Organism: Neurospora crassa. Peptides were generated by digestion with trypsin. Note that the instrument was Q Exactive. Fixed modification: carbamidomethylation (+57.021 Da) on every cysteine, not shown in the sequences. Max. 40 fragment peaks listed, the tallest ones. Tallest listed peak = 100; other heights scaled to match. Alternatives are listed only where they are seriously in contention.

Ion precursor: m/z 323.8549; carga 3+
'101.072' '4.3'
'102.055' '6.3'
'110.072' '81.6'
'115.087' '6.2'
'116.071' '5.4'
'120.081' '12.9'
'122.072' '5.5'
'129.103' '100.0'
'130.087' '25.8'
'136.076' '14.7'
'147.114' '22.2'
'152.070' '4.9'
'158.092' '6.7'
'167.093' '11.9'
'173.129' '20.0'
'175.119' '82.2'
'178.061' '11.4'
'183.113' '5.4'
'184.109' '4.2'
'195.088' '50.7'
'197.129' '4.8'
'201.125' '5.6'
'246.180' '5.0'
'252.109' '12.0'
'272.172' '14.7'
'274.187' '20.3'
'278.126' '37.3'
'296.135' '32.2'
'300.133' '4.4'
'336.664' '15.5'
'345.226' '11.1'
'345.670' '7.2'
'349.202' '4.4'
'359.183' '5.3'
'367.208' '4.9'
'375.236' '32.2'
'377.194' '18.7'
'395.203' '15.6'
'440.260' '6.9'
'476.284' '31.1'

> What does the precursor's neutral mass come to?
That works out to 968.543 Da: (m/z − 1.00728) × 3.

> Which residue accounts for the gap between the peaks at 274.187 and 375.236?
Here the gap is 101.049, a match for threonine (T) with its residue mass of 101.048.

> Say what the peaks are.
175.119 is y(1) | 110.072 is immonium H | 195.088 is b(2) | 278.126 is b(3)-H2O | 375.236 is y(3) | 296.135 is b(3) | 476.284 is y(4) | 274.187 is y(2) | 173.129 is int TV-CO | 377.194 is b(4)-H2O | 395.203 is b(4) | 167.093 is a(2) | 158.092 is y(1)-NH3 | 201.125 is int TV | 183.113 is int TV-H2O | 367.208 is a(4)

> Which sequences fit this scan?
GHTVVTTVR
Estimated probability: 0.99

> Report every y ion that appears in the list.
y1, y2, y3 and y4.

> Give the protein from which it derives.
Ketoreductase (NCU03358, Q7RXD8), residues 25 to 33.

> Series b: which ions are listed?
b2, b3 and b4.